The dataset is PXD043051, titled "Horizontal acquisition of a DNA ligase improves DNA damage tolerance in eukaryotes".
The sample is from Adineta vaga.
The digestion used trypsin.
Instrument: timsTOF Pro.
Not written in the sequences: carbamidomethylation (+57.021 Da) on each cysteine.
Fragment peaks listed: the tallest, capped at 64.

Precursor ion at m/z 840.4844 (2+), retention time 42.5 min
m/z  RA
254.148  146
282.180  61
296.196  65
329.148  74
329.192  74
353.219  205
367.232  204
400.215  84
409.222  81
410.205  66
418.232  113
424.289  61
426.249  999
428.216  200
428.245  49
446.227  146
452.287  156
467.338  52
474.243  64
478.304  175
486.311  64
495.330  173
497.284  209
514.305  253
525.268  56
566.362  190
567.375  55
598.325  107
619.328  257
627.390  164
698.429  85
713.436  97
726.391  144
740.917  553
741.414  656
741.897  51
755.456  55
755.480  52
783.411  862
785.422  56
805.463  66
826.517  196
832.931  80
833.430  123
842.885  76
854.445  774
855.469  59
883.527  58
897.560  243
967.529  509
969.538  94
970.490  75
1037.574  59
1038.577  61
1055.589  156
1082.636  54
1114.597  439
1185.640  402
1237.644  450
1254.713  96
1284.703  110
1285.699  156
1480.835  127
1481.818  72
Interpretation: AKPVVAFIAGQTAPPGR
Est. probability: 0.99
PTMs: none | Calculated mass: 1678.9519 Da | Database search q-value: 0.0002 | Peptide ends: one end was not made by the enzyme
Labelled peaks:
426.249	y4
783.411	y8
854.445	y9
741.414	y15++ iso1
740.917	y15++
967.529	y10
1114.597	y11
1185.640	y12
514.305	internal PVVAF
897.560	b9
497.284	y5
367.232	internal PVVA
826.517	b8
566.362	b6
478.304	b5-NH3
495.330	b5
627.390	internal PVVAFI
1285.699	y13 iso1
726.391	y7
1480.835	y15
1284.703	y13
598.325	y6
713.436	b7
1254.713	b13
409.222	y4-NH3
329.192	y3
296.196	internal PVV
424.289	internal KPVV
1082.636	b11